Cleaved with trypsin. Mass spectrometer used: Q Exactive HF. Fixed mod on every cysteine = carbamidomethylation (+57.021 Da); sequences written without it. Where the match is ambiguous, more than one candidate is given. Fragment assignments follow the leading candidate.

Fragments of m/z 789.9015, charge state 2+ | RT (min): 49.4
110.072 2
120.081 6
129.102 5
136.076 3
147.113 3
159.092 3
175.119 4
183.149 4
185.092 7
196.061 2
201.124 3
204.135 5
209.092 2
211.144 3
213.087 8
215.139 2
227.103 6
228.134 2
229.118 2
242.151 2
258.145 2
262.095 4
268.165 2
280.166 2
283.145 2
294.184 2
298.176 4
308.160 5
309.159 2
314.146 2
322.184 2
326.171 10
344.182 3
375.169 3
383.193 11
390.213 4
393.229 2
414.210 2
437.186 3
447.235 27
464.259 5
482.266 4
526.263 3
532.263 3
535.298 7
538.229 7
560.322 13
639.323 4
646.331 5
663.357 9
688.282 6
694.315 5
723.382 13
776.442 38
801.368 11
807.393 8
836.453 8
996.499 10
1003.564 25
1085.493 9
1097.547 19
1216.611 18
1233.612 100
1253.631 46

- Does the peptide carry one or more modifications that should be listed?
  No, nothing to report.

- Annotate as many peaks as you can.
  129.102,y1-H2O
136.076,imm Y
147.113,y1
159.092,imm W
185.092,a2
204.135,y2
213.087,b2
258.145,internal GVT
268.165,internal PIG
298.176,a3
308.160,b3-H2O
326.171,b3
375.169,internal TCL
383.193,b4
390.213,y3
437.186,internal CLY
447.235,y4
482.266,b5
538.229,internal TCLY
560.322,y5
723.382,y6
996.499,y8
1097.547,y9
1253.631,y11

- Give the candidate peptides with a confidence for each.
  DPIGVTCLYIGWGK
Confidence in the match: 99%

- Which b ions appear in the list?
  b2, b3, b4 and b5.

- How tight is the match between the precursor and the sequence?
  Expected m/z 789.9029; deviation -1.7 ppm.

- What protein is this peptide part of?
  Glutamine amidotransferase type-2 domain-containing protein (PPAR00522_LOCUS8128, A0A7S0UXR1, Polytomella parva), residues 142 to 155.